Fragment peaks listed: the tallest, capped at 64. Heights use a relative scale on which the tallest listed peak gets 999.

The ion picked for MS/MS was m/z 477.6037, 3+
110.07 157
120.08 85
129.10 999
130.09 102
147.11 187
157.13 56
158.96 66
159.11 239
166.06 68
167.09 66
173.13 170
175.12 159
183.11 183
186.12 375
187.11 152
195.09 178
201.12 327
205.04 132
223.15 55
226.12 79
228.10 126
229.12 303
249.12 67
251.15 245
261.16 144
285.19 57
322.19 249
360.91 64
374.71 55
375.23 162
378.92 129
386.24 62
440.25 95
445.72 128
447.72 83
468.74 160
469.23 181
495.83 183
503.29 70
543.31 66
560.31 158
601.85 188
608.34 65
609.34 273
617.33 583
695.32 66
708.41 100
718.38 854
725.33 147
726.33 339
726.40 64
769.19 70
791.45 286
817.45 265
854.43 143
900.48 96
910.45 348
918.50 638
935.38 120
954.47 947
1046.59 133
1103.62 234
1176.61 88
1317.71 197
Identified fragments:
| m/z | ion |
|---|---|
| 175.12 | y1 +R |
| 375.23 | y3 +TV |
| 503.29 | y4 +Q |
| 560.31 | y5 +G |
| 617.33 | y6 +G |
| 718.38 | y7 +T |
| 817.45 | y8 +V |
| 918.50 | y9 +T |
| 1046.59 | y10 +K |
| 1103.62 | y11 +G |
| 601.85 | y12(2+) +V |
| 1317.71 | y13 +D |
| 229.12 | b2 +LD |
| 900.48 | y9-H2O |
| 543.31 | y11-H2O(2+) |
| 201.12 | a2 |
| 285.19 | int(VGK) |
| 386.24 | int(VGKT) |
Ranked matches:
- LDVGKTVTGGQTVR, probability 0.99
Modified residues: none; Precursor mass error: +0.3 ppm; Matched intensity: 35%; Bonds covered: 12 of 13; Species: Candidatus Nitrosocaldus; Residues whose order the peaks leave open: T12-V13

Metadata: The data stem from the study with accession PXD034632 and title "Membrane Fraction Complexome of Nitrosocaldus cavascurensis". The sample under study is from Candidatus Nitrosocaldus cavascurensis. Recorded for this sample: material: cell membrane fraction; medium: freshwater medium with 1 mM ammonium chloride and 1 mM pyruvate; setting: bioreactor batch culture at 68 °C, pH 7.0; extract: n-dodecyl-beta-D-maltoside solubilized membrane proteins, blue-native PAGE gel bands. Protease used: trypsin. For these measurements the instrument was Q Exactive HF. Fragment peaks have been charge-reduced to 1+ wherever their charge could be determined.